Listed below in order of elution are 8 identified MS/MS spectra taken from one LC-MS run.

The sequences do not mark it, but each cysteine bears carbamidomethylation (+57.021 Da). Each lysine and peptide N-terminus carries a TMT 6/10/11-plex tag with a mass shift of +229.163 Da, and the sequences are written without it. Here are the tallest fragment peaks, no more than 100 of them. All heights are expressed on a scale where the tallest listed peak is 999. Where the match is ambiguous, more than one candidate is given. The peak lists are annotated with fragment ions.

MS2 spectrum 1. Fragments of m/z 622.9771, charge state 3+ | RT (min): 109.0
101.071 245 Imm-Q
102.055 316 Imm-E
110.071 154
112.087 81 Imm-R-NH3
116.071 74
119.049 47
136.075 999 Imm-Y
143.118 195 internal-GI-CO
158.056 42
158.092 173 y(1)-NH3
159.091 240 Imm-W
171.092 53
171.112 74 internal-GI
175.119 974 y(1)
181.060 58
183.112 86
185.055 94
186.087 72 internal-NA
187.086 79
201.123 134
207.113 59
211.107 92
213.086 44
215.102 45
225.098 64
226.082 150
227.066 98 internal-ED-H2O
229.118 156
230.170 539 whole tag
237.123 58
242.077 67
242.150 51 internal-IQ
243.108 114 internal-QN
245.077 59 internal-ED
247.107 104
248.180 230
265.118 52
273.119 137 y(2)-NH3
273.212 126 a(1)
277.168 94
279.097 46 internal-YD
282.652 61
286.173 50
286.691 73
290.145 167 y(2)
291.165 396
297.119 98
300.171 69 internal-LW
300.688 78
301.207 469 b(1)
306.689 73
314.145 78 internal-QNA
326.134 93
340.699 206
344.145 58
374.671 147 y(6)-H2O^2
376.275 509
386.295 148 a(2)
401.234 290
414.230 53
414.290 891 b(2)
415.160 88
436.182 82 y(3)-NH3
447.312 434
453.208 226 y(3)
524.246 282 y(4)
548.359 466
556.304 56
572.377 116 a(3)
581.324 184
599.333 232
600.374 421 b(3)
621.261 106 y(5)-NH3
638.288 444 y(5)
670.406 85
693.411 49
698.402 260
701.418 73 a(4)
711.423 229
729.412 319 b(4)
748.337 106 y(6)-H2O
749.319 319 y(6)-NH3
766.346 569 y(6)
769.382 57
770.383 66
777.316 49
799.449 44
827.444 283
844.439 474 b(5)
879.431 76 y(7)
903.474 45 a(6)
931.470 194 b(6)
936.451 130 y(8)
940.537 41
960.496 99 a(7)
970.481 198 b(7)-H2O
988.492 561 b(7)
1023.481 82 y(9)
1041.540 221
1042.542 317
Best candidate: ALWEDSGIQNAYDR
Match confidence: 99%
Bond coverage: 13 of 13
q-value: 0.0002
Residues the ladder does not order: none
Apparently also in the isolation window: GNPTVEVDLYTAK (3+, m/z 622.35): y(1) 376.275, b(2) 401.234, y(2) 447.312, y(3) 548.359, b(4) 599.333, b(5) 698.402, y(4) 711.423, b(6) 827.444, b(8) 1041.540

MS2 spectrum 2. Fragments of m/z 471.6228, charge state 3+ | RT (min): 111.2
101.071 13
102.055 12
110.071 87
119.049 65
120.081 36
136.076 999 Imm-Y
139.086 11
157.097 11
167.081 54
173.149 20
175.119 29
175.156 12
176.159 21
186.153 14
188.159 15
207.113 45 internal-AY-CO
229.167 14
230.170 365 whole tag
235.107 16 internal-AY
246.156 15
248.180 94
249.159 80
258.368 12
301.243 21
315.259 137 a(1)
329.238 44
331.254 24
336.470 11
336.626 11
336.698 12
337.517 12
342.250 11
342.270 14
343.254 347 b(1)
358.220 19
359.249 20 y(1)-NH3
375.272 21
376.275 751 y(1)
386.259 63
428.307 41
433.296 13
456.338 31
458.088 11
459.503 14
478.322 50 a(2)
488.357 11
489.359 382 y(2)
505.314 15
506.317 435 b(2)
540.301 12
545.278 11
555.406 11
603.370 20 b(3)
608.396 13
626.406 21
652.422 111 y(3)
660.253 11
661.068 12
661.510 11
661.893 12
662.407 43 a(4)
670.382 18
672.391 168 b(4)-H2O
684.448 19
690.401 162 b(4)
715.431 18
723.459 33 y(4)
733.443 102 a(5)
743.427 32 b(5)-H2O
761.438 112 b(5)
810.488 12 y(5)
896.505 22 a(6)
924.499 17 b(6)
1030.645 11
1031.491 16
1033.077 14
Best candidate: IYPSAYIK
Match confidence: 99%
Bond coverage: 7 of 7
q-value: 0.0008
Residues the ladder does not order: none

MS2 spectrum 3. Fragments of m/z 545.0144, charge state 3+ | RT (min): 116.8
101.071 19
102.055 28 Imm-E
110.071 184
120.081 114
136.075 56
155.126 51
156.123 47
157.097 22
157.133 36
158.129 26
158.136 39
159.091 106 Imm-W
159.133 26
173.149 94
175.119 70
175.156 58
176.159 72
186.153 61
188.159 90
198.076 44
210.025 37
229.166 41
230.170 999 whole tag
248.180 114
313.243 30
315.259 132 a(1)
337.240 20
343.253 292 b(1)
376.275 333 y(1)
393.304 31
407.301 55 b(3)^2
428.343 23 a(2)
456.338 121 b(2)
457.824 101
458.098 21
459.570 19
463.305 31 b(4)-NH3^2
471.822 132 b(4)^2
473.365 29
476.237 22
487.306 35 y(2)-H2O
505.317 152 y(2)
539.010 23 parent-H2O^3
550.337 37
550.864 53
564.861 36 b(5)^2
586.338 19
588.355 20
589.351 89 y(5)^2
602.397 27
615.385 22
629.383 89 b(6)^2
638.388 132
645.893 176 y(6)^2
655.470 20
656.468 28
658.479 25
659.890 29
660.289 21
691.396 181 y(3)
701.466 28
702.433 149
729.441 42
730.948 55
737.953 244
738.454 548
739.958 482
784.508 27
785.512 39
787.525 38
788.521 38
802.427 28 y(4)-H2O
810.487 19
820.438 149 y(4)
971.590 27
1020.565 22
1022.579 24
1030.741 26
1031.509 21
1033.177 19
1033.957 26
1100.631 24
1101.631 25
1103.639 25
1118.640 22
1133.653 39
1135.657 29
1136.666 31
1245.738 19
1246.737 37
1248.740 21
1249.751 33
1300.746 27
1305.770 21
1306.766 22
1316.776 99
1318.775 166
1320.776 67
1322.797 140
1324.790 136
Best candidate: LLKEWEK
Match confidence: 99%
Bond coverage: 6 of 6
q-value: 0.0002
Residues the ladder does not order: none

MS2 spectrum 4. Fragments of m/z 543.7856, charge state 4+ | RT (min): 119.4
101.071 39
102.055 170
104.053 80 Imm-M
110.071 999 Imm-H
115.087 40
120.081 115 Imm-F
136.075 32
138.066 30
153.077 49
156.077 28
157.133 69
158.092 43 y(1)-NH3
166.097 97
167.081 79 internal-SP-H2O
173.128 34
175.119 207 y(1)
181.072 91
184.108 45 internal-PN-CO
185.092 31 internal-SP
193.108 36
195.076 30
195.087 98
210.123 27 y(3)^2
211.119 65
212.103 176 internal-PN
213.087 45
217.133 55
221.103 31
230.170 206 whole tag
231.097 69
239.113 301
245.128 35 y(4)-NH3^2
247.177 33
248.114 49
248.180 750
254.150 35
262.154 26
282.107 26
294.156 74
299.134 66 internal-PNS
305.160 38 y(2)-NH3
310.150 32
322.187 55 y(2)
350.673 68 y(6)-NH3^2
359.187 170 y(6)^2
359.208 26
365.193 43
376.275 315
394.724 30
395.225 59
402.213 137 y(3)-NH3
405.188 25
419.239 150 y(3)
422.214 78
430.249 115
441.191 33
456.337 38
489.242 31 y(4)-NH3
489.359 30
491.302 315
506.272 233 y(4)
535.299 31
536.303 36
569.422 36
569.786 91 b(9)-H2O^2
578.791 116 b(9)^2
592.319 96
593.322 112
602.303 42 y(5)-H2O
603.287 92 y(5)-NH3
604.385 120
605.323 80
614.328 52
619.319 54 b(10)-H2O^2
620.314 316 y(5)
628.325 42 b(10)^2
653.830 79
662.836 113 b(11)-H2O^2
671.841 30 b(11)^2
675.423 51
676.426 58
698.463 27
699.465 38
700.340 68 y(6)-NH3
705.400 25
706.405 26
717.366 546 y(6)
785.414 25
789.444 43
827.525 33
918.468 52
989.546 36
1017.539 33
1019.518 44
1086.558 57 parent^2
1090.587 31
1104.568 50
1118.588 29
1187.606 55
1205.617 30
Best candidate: HTAMVSWGGVSIPNSPFR
Match confidence: 99%
Bond coverage: 9 of 17
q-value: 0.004
Residues the ladder does not order: H1-G9

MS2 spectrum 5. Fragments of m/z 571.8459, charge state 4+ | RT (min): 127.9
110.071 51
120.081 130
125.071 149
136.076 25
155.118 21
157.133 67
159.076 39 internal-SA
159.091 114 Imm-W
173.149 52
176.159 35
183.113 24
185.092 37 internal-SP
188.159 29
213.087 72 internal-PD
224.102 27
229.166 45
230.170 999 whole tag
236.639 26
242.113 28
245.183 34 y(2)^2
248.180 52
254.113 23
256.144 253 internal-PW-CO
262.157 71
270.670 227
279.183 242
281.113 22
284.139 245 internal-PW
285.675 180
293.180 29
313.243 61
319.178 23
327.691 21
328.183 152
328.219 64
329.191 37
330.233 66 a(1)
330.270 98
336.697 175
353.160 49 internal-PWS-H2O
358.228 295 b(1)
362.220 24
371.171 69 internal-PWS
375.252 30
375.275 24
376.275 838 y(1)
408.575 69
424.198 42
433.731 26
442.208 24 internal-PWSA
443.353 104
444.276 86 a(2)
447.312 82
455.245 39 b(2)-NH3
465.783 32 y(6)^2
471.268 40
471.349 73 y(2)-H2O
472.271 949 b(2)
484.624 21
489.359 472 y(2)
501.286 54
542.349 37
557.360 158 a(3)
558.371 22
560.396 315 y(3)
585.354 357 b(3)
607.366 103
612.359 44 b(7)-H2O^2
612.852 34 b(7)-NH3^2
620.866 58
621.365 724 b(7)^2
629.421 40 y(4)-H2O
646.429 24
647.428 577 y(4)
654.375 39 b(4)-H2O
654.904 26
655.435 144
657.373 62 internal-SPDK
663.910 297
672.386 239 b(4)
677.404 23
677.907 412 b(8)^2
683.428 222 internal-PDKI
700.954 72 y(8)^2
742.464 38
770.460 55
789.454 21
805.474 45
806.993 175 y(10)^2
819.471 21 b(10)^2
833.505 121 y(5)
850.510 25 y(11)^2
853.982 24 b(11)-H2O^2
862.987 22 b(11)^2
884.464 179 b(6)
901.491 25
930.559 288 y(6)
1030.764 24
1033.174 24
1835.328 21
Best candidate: QNISPDKIPWSALK
Match confidence: 99%
Bond coverage: 12 of 13
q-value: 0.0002
Residues the ladder does not order: P5-D6

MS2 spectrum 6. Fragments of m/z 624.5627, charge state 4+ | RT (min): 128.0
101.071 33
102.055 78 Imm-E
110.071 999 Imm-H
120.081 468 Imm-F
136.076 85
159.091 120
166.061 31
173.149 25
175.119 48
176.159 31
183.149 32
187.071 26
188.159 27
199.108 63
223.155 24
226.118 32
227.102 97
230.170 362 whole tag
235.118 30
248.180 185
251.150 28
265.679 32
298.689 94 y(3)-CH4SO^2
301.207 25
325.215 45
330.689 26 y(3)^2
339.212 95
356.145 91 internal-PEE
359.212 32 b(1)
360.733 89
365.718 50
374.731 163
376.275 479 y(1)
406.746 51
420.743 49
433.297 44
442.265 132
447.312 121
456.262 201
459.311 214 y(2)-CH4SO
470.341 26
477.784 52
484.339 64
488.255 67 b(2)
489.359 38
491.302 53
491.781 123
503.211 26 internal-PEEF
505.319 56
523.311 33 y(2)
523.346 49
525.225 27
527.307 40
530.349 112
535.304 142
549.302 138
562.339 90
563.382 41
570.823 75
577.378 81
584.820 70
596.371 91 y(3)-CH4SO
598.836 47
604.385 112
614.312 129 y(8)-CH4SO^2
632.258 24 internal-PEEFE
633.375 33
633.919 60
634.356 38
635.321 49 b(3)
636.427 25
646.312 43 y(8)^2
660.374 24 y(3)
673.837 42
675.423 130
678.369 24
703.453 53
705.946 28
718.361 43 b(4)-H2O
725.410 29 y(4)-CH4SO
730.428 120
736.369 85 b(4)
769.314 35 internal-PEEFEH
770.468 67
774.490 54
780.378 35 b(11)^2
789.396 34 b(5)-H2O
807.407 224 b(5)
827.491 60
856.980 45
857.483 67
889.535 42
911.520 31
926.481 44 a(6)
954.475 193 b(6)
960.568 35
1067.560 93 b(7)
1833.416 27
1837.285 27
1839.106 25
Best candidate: EEFTAFLHPEEFEHM[Oxidation]K
Match confidence: 99%
Bond coverage: 12 of 15
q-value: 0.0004
Residues the ladder does not order: P9-E11, F12-E13

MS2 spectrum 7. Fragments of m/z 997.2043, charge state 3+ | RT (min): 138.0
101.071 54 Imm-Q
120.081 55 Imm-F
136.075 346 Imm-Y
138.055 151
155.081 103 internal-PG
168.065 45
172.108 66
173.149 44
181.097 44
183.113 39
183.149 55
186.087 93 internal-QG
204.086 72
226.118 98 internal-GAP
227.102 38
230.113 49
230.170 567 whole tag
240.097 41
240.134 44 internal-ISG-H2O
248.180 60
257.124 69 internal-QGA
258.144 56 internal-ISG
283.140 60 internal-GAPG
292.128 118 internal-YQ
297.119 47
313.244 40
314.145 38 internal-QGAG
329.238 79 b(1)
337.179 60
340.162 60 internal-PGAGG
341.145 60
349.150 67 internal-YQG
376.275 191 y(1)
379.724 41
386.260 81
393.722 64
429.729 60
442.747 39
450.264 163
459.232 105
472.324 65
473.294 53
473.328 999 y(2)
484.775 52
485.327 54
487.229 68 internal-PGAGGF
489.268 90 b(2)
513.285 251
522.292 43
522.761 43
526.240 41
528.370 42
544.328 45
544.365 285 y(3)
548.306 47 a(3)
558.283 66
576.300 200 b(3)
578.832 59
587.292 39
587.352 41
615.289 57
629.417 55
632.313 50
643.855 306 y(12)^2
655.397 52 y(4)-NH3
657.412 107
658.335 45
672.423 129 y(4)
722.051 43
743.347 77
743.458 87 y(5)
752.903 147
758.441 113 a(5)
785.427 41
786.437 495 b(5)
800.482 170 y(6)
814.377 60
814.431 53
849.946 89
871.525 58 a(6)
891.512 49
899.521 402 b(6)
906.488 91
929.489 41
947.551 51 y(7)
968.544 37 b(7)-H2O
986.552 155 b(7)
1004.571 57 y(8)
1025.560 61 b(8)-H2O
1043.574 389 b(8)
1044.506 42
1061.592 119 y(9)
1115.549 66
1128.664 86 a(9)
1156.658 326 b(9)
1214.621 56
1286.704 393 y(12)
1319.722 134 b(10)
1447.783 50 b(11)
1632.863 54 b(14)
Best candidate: VCSPIISGLYQGAGAPGAGGFGAQAPK
Match confidence: 99%
Bond coverage: 21 of 26
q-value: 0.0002
Residues the ladder does not order: P4-I5, G12-G14, P16-A18

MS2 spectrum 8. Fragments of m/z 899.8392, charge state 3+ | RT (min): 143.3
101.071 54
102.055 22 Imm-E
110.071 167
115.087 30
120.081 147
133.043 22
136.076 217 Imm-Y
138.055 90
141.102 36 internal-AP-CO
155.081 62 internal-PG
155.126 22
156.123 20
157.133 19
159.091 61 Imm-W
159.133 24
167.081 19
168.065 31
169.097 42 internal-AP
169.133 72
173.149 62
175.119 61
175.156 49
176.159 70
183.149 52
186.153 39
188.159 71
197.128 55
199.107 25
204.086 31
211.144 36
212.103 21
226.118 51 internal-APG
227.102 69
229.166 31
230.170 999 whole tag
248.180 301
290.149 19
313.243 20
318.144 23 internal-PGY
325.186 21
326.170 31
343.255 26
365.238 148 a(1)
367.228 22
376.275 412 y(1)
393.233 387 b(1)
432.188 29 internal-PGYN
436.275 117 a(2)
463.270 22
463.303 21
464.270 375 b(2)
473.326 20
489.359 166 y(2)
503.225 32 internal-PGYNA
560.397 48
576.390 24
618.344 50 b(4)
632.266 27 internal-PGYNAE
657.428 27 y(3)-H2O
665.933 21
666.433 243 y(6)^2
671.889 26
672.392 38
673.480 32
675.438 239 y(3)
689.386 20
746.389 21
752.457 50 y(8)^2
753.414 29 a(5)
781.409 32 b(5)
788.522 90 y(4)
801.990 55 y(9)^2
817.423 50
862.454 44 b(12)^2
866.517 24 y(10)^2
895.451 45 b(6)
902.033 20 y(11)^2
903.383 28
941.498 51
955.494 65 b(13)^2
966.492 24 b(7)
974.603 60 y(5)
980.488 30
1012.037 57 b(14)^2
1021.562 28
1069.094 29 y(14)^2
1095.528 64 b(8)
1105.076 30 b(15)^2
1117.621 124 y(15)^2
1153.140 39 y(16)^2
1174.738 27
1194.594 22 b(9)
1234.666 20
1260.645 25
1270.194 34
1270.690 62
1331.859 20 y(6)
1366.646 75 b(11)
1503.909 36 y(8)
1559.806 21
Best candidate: YAPGYNAEVGDKWIWLK
Match confidence: 99%
Bond coverage: 15 of 16
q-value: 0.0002
Residues the ladder does not order: G10-D11

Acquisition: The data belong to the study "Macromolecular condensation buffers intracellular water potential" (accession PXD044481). The sample was sourced from Mus musculus. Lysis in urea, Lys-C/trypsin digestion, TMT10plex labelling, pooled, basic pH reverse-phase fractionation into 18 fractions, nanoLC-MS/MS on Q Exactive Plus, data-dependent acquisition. Experimental condition: material: primary lung fibroblasts; tmt channels: control, hypoosmotic, hyperosmotic, low temperature, high temperature (duplicates) mixed in one run. The sample was digested using trypsin. Fragmentation mode: HCD.